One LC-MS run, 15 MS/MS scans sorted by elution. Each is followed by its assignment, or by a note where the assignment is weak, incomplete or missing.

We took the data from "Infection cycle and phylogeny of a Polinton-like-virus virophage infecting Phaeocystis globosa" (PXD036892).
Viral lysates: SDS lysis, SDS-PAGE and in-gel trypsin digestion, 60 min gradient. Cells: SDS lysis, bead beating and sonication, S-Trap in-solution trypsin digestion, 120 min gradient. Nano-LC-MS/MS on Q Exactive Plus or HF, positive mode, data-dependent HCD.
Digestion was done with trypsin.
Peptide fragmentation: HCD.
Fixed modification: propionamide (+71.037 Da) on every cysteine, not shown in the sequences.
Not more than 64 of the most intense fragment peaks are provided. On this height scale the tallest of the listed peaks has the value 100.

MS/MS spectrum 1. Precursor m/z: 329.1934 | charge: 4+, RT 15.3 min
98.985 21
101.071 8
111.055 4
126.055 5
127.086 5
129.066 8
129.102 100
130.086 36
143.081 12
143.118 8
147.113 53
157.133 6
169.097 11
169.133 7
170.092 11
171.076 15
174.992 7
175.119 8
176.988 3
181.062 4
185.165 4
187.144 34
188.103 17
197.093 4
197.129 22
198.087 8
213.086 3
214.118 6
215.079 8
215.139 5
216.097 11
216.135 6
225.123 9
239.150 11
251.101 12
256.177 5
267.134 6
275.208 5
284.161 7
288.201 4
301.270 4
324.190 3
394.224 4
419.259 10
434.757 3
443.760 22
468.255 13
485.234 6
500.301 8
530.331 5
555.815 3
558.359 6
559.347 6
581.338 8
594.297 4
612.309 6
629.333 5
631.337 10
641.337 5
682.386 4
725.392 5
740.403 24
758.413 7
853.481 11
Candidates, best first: {"VNTLVRPDGSKK": "very high, 99%"}
Calculated monoisotopic mass: 1312.7463 Da
Matched intensity: 40%
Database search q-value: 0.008
Order not fixed by the main ion series: V1-N2, P7-D8, G9-S10
What each peak is:
129.10  y1-H2O
130.09  y1-NH3
147.11  y1
197.09  b2-NH3
214.12  b2
275.21  y2
394.22  y7++
419.26  y4
434.76  y8-H2O++
443.76  y8++
468.26  b9-NH3++
485.23  int. PDGSK
500.30  y9++
631.34  y6

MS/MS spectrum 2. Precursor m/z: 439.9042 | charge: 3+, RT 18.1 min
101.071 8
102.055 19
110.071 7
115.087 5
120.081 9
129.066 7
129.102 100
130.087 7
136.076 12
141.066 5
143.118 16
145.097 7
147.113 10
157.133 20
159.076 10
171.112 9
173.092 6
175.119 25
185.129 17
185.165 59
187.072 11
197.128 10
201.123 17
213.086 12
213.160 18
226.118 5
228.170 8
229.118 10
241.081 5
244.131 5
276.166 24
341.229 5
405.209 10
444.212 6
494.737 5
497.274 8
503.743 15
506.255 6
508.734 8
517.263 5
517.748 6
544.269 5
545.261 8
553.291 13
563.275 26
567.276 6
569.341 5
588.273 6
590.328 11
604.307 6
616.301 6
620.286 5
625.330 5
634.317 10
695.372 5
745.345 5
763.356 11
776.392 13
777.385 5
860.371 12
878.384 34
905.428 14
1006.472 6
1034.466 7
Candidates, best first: {"VLVKDEAGTETR": "very high, 99%"}
Calculated monoisotopic mass: 1316.6936 Da
Matched intensity: 38%
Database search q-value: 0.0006
Order not fixed by the main ion series: V1-L2
What each peak is:
102.06  imm. E
175.12  y1
185.17  a2
213.16  b2
276.17  y2
405.21  y3
494.74  y9-H2O++
503.74  y9++
506.26  y4
544.27  y10-H2O++
563.28  y5
616.30  y6-H2O
634.32  y6
745.35  y7-H2O
763.36  y7
860.37  y8-H2O
878.38  y8
1006.47  y9

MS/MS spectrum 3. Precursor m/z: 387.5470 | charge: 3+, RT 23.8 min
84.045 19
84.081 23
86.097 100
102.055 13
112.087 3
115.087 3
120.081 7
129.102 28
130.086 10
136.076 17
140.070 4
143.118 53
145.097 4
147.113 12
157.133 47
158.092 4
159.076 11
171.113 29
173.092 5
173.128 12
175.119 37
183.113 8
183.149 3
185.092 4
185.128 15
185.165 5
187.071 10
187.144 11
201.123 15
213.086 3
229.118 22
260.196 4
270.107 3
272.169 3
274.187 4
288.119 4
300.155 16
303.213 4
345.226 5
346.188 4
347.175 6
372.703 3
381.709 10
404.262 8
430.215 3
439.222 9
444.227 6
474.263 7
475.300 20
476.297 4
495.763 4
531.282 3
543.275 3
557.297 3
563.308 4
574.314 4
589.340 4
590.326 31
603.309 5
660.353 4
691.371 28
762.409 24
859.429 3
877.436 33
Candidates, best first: {"VALDATDATKR": "very high, 99%"}
Calculated monoisotopic mass: 1159.6197 Da
Matched intensity: 72%
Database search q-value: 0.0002
Order not fixed by the main ion series: none
What each peak is:
84.08  imm. K-NH3
86.10  imm. L/I
112.09  imm. R-NH3
143.12  a2
145.10  int. AT-CO
157.13  int. AL-CO
158.09  y1-NH3
159.08  int. DA-CO
171.11  b2
173.09  int. AT
175.12  y1
185.13  int. AL
187.07  int. DA
201.12  int. LD-CO
229.12  int. LD
270.11  int. DAT-H2O
288.12  int. DAT
300.16  int. ALD
303.21  y2
346.19  y6++
372.70  y7-H2O++
381.71  y7++
404.26  y3
430.22  y8-H2O++
439.22  y8++
475.30  y4
495.76  y9++
531.28  y10++
590.33  y5
691.37  y6
762.41  y7
859.43  y8-H2O
877.44  y8

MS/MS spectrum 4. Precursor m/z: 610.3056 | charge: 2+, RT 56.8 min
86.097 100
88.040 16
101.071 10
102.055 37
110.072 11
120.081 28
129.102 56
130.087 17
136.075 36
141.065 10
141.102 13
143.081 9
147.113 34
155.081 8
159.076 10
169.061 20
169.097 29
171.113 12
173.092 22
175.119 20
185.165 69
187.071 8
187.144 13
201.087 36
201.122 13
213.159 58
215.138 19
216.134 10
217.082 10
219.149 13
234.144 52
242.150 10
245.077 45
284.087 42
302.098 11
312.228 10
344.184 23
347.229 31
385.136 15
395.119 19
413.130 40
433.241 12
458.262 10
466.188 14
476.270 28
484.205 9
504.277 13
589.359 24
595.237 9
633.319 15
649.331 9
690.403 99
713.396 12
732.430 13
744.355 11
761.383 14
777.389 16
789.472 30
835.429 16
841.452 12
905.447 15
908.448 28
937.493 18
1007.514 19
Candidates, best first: {"EGDEVTLEISK": "very high, 99%"}
Calculated monoisotopic mass: 1218.5980 Da
Matched intensity: 54%
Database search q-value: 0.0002
Order not fixed by the main ion series: E1-G2
What each peak is:
86.10  imm. L/I
88.04  imm. D
102.06  a1
129.10  y1-H2O
130.09  y1-NH3
147.11  y1
159.08  a2
169.06  b2-H2O
187.07  b2
187.14  int. TL-CO
201.12  int. VT
215.14  int. TL
216.13  y2-H2O
217.08  int. DE-CO
234.14  y2
245.08  int. DE
284.09  b3-H2O
302.10  b3
344.18  int. TLE
347.23  y3
413.13  b4-H2O
458.26  y4-H2O
476.27  y4
589.36  y5
690.40  y6
789.47  y7
Probably co-isolated: LVVFQEAAQSK (2+), giving b2 213.16, b3 312.23, y4 433.24, y5 504.28, y6 633.32, y7 761.38, y8 908.45, y9 1007.51

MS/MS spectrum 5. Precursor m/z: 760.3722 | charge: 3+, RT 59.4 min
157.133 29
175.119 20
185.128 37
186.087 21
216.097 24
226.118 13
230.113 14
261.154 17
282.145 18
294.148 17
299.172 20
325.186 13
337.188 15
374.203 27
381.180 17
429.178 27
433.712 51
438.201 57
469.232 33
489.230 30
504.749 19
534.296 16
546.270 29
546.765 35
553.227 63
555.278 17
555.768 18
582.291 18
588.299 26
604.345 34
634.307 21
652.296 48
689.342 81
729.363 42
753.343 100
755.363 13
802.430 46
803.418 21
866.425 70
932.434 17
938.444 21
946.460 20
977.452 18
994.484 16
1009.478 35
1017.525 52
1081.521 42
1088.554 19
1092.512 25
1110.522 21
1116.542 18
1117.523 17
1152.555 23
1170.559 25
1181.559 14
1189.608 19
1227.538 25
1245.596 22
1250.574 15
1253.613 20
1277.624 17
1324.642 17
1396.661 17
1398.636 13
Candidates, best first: {"QGLM[Oxidation]TTVHAATASQLTVDGSM[Oxidation]K": "very high, 99%"}
Calculated monoisotopic mass: 2278.0933 Da
Matched intensity: 70%
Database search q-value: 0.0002
Order not fixed by the main ion series: Q1-G2, M4-A9, M21-K22
What each peak is:
186.09  b2
216.10  int. SQ
282.15  b3-NH3
294.15  y2
299.17  b3
374.20  y4-CH4SO
381.18  y3
429.18  b4-NH3
433.71  y8++
438.20  y4
469.23  b9-H2O++
489.23  y9-NH3++
504.75  b10-H2O++
553.23  y5
555.28  b11-H2O++
555.77  b11-NH3++
588.30  y6-CH4SO
634.31  b13-H2O++
652.30  y6
689.34  y14-H2O++
729.36  b7-H2O
753.34  y7
755.36  b15-NH3++
802.43  y8-CH4SO
866.43  y8
938.44  b9-NH3
977.45  y9-NH3
994.48  y9
1009.48  b10-NH3
1017.53  y10-CH4SO
1081.52  y10
1088.55  y11-CH4SO
1110.52  b11-NH3
1152.56  y11
1181.56  b12-NH3
1189.61  y12-CH4SO
1253.61  y12
1324.64  y13
1396.66  b14-NH3

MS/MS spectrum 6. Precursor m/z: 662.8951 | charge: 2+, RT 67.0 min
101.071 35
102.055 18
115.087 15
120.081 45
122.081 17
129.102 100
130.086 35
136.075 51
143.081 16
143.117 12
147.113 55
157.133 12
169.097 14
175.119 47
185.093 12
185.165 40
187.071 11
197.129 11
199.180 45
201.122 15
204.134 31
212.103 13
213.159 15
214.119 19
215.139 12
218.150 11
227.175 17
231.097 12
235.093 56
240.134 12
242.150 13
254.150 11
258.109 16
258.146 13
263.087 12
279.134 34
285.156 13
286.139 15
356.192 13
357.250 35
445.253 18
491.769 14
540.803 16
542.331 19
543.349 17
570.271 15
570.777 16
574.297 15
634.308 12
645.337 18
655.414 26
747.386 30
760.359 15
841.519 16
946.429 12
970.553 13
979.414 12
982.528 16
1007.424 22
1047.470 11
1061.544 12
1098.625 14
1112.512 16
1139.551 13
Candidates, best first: {"LIQESVIGQPIK": "very high, 99%"}
Calculated monoisotopic mass: 1323.7762 Da
Matched intensity: 32%
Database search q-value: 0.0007
Order not fixed by the main ion series: S5-V6, G8-Q9, P10-I11
What each peak is:
101.07  imm. Q
102.06  imm. E
129.10  y1-H2O
130.09  y1-NH3
147.11  y1
199.18  a2
227.18  b2
357.25  y3
540.80  y10-H2O++
542.33  y5
655.41  y6
841.52  y8
970.55  y9
1098.63  y10

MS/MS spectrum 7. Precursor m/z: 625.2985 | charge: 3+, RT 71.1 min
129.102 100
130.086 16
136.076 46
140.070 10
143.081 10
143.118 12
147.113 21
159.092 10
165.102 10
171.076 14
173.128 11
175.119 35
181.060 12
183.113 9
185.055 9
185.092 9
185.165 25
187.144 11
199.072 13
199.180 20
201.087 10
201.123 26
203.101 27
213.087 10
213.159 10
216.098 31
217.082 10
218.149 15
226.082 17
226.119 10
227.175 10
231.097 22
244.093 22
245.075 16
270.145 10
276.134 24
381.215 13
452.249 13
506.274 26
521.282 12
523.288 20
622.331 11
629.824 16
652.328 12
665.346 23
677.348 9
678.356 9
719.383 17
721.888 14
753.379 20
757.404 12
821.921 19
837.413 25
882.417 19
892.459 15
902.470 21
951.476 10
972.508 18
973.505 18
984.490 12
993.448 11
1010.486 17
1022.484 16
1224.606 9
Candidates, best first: {"NEYDKTIQETEAAYAK": "very high, 99%"}
Calculated monoisotopic mass: 1872.8741 Da
Matched intensity: 39%
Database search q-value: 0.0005
Order not fixed by the main ion series: N1-E2, Y3-K5, T6-I7
What each peak is:
129.10  y1-H2O
130.09  y1-NH3
136.08  imm. Y
147.11  y1
201.12  y2-NH3
216.10  a2
218.15  y2
226.08  b2-H2O
244.09  b2
381.22  y3
452.25  y4
523.29  y5
652.33  y6
753.38  y7
882.42  y8
993.45  y9-NH3
1010.49  y9
1224.61  y11

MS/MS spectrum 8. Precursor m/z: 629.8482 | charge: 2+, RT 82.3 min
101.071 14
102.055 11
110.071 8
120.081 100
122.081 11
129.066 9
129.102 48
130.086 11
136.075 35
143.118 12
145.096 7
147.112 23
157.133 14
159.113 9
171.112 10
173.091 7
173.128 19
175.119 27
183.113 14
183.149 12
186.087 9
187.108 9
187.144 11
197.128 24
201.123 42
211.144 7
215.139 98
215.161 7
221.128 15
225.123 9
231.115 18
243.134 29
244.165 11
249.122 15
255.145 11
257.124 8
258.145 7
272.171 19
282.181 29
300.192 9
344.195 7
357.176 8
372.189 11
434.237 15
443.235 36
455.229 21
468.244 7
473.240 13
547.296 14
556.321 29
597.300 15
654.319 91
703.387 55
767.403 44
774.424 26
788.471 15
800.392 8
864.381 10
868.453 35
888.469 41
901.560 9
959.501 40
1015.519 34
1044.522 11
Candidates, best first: {"LSVANAFIGNPR": "very high, 99%"}
Calculated monoisotopic mass: 1257.6830 Da
Matched intensity: 34%
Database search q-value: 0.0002
Order not fixed by the main ion series: L1-S2, A6-F7, G9-N10
What each peak is:
120.08  imm. F
173.13  a2
175.12  y1
183.11  b2-H2O
201.12  b2
255.15  y2-NH3
257.12  int. ANA
258.15  int. SVA
272.17  y2
282.18  b3-H2O
300.19  b3
372.19  int. SVAN
443.24  y4
468.24  b5-NH3
556.32  y5
774.42  y7
888.47  y8
959.50  y9
Probably co-isolated: EIFTLGYSTAR (2+), giving b2 243.13, y4 434.24, y5 597.30, y6 654.32, y7 767.40, y8 868.45, y9 1015.52

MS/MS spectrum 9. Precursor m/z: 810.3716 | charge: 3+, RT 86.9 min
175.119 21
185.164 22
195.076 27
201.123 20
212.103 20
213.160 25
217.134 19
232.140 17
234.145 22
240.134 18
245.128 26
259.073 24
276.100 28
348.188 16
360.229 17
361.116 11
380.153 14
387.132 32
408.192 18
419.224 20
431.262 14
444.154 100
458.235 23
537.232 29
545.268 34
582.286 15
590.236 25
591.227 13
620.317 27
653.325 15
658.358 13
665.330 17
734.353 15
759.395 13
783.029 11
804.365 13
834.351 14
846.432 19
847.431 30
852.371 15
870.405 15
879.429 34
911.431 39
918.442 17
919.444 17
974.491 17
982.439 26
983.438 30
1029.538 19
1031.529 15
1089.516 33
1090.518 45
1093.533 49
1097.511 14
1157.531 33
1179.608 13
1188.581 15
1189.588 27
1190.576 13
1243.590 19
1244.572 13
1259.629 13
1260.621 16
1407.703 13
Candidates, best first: {"QM[Oxidation]QGFPFYEKPMM[Oxidation]ISYANSK": "low, 50%", "QM[Oxidation]QGFPFYEKPM[Oxidation]MISYANSK": "low, 40%"}
Localization is not certain.
What each peak is for the leading candidate:
212.10  b2-CH4SO
234.15  y2
259.07  b2-NH3
276.10  b2
348.19  y3
387.13  b3-NH3
408.19  int. PFY
419.22  y4
444.15  b4-NH3
537.23  int. PFYE
582.29  y5
590.24  b5-H2O
591.23  b5-NH3
665.33  int. PFYEK
804.37  p-H2O+++
834.35  b7-H2O
852.37  b7
879.43  y15-CH4SO++
911.43  y15++
1093.53  y10-CH4SO
1157.53  y10

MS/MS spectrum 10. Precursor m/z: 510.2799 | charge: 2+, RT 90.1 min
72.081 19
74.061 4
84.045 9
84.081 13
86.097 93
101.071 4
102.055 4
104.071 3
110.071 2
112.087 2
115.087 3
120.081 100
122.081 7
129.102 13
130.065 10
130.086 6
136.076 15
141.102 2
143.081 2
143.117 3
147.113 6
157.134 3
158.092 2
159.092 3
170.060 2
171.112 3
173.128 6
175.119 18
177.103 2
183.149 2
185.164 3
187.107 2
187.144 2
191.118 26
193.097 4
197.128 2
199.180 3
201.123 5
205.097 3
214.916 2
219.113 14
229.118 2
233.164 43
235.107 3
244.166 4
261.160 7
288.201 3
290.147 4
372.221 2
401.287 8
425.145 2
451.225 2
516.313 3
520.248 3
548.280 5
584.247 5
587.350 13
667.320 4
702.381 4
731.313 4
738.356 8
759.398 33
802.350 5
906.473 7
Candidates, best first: {"LFGDADLLR": "very high, 99%"}
Calculated monoisotopic mass: 1018.5447 Da
Matched intensity: 58%
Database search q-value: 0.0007
Order not fixed by the main ion series: none
What each peak is:
86.10  imm. L/I
112.09  imm. R-NH3
120.08  imm. F
158.09  y1-NH3
175.12  y1
177.10  int. FG-CO
201.12  int. DL-CO
205.10  int. FG
229.12  int. DL
233.16  a2
261.16  b2
288.20  y2
401.29  y3
516.31  y4
587.35  y5
702.38  y6
759.40  y7
906.47  y8

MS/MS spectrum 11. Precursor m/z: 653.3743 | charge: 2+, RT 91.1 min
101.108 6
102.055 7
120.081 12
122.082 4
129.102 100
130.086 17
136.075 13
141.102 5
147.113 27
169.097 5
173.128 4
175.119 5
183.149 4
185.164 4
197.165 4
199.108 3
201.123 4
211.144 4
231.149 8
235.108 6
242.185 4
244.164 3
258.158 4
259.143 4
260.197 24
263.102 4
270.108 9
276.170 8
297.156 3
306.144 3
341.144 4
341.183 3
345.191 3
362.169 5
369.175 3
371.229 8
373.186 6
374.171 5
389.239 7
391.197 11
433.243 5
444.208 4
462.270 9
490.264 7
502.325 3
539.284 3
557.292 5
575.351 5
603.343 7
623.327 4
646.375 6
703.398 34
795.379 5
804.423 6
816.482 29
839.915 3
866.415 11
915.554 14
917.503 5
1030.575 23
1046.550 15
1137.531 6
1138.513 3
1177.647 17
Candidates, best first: {"KFDVLGGSIELK": "very high, 99%"}
Calculated monoisotopic mass: 1304.7340 Da
Matched intensity: 74%
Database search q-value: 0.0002
Order not fixed by the main ion series: G7-S8
What each peak is:
101.11  a1
102.06  imm. E
120.08  imm. F
129.10  y1-H2O
130.09  y1-NH3
147.11  y1
173.13  int. SI-CO
201.12  int. SI
235.11  int. FD-CO
242.19  y2-H2O
258.16  b2-H2O
259.14  b2-NH3
260.20  y2
263.10  int. FD
276.17  b2
362.17  int. FDV
371.23  y3-H2O
373.19  b3-H2O
374.17  b3-NH3
389.24  y3
391.20  b3
462.27  a4
490.26  b4
502.33  y4
646.38  y6
703.40  y7
804.42  b8
816.48  y8
915.55  y9
917.50  b9
1030.58  y10
1046.55  b10
1177.65  y11

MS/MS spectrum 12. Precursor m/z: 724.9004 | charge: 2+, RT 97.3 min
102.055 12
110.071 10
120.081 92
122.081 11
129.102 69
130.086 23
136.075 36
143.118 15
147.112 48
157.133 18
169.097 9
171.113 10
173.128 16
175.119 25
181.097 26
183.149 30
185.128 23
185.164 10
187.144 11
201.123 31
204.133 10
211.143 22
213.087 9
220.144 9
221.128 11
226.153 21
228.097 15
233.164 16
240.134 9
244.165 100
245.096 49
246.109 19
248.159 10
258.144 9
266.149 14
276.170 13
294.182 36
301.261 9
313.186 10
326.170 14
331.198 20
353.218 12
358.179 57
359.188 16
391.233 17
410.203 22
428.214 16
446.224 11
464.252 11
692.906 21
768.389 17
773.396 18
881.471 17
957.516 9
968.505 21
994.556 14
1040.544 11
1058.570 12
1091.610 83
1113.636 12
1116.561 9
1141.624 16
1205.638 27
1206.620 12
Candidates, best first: {"M[Oxidation]RIENLLATFPK": "high, 90%"}
Calculated monoisotopic mass: 1447.7857 Da
Matched intensity: 33%
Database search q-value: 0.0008
Order not fixed by the main ion series: M1-L6, L7-A8
What each peak is:
102.06  imm. E
120.08  imm. F
129.10  y1-H2O
130.09  y1-NH3
147.11  y1
226.15  y2-H2O
244.17  y2
391.23  y3
773.40  b6
957.52  b8
1040.54  b9-H2O
1058.57  b9
1205.64  b10

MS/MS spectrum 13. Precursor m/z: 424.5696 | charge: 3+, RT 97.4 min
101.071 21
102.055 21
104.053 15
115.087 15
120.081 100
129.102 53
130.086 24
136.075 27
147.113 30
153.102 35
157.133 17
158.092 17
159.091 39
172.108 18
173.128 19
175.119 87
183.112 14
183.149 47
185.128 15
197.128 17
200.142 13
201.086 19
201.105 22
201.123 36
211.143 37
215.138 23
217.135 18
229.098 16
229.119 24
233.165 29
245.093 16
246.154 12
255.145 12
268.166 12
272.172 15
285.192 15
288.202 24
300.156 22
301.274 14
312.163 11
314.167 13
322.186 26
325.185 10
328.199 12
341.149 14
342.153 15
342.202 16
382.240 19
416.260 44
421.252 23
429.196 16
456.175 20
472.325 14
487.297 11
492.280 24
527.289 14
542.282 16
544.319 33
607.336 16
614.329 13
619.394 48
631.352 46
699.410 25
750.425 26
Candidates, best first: {"LDLAEVSQQLR": "very high, 99%"}
Calculated monoisotopic mass: 1270.6881 Da
Matched intensity: 29%
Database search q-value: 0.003
Order not fixed by the main ion series: L1-D2, A4-E5
What each peak is:
101.07  imm. Q
102.06  imm. E
158.09  y1-NH3
175.12  y1
201.12  a2
229.12  b2
288.20  y2
300.16  int. DLA
342.20  b3
416.26  y3
429.20  int. DLAE
527.29  y4-NH3
542.28  b5
544.32  y4
614.33  y5-NH3
631.35  y5

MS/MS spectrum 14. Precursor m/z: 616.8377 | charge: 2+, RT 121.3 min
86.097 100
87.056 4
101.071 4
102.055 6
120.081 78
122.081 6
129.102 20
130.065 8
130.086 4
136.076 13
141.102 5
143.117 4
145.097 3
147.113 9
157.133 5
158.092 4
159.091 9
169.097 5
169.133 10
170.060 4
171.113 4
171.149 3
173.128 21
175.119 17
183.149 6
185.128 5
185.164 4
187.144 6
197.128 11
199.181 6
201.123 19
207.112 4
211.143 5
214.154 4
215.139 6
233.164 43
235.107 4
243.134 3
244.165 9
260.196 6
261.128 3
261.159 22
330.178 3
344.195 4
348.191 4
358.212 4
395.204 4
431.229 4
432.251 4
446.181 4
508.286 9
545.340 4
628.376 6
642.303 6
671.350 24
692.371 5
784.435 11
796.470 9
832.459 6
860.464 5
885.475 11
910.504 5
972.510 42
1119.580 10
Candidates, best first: {"IFSTLYSVFR": "very high, 99%"}
Calculated monoisotopic mass: 1231.6601 Da
Matched intensity: 61%
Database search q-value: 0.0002
Order not fixed by the main ion series: S7-F9
What each peak is:
86.10  imm. L/I
120.08  imm. F
136.08  imm. Y
158.09  y1-NH3
175.12  y1
187.14  int. TL-CO
197.13  int. TL-H2O
207.11  int. FS-CO
215.14  int. TL
233.16  a2
235.11  int. FS
261.16  b2
330.18  b3-H2O
348.19  b3
431.23  b4-H2O
508.29  y4
671.35  y5
784.44  y6
885.48  y7
972.51  y8
1119.58  y9

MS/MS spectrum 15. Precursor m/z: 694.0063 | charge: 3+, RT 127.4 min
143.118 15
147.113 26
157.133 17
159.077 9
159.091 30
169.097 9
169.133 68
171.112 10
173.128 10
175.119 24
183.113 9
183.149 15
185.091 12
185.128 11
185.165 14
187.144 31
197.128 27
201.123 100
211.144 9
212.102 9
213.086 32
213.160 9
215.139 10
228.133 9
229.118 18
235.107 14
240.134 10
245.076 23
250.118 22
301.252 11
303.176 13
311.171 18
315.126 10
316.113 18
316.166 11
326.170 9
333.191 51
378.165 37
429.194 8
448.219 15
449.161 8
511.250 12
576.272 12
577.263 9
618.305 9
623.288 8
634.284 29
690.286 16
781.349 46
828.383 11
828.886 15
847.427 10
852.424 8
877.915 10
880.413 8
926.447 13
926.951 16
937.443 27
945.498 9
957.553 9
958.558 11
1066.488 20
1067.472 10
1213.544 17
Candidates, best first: {"DLPVNAEKFEGVFGEDWK": "very high, 99%"}
Calculated monoisotopic mass: 2078.9949 Da
Matched intensity: 45%
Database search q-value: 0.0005
Order not fixed by the main ion series: D1-L2, N5-K8
What each peak is:
147.11  y1
159.09  imm. W
201.12  a2
229.12  b2
311.17  int. PVN
316.17  y2-NH3
326.17  b3
333.19  y2
448.22  y3
511.25  int. PVNAE
577.26  y4
634.28  y5
781.35  y6
828.38  y14++
828.89  y14++ isotope
877.92  y15++
880.41  y7
926.45  y16++
926.95  y16++ isotope
937.44  y8
1066.49  y9
1213.54  y10